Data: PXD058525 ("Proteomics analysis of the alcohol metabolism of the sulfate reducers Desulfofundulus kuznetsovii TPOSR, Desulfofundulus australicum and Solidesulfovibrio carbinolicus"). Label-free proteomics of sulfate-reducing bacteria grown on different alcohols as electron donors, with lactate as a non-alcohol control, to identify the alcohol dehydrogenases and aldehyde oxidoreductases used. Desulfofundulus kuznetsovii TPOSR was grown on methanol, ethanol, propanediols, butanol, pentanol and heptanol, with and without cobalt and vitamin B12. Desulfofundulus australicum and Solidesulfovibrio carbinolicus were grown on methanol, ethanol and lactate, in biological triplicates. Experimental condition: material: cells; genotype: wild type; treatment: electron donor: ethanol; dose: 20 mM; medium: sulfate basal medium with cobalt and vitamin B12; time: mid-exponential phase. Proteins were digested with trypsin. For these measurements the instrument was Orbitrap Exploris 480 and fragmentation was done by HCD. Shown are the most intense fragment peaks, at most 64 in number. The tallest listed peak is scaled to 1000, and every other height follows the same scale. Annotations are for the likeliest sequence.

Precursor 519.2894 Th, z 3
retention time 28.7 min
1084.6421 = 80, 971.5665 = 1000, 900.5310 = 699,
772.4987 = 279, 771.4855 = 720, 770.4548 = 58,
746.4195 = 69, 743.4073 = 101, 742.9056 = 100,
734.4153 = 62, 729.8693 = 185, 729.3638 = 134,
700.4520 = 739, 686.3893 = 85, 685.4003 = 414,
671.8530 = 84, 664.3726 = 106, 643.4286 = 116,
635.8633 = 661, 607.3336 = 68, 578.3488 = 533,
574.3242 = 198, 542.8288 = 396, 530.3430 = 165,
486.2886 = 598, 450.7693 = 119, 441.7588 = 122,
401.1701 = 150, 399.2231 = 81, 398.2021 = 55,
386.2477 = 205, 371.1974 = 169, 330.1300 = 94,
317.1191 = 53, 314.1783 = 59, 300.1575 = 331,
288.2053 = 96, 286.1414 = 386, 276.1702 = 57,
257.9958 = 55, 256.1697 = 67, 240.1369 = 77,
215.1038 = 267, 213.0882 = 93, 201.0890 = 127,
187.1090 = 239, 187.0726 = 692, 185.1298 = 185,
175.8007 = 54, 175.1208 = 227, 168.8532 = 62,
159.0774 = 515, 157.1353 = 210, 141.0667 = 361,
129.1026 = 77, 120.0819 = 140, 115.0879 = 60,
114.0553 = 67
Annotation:
ion	m/z
y(1)	175.1208
y(2)	288.2053
y(4)	530.3430
y(5)	643.4286
y(6)	700.4520
y(7)	771.4855
y(7)++	386.2477
y(8)	900.5310
y(8)++	450.7693
y(9)	971.5665
y(9)++	486.2886
y(10)	1084.6421
y(10)++	542.8288
y(11)++	578.3488
y(12)++	635.8633
y(13)++	685.4003
y(14)++	742.9056
b(2)	187.0726
b(3)	286.1414
b(4)	401.1701
y(8)-H2O++	441.7588
a(2)	159.0774
internal-AL-CO	157.1353
internal-AL	185.1298
internal-DV-CO	187.1090
internal-AE	201.0890
internal-DV	215.1038
internal-DAL	300.1575
internal-DVD	330.1300
internal-DALA	371.1974
internal-VDAL	399.2231
y(14)++ isotope	743.4073
Proposed peptide: ADVDALAEAGLNKIR (confidence 99%)
Mods: none
Molecular formula: C66H114N20O23
Calculated mass: 1554.8366 Da
Mass error: +6.3 ppm
Matched intensity: 80%
Backbone bonds with an ion: 13 of 14
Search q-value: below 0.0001
Neutral mass: 1554.846 Da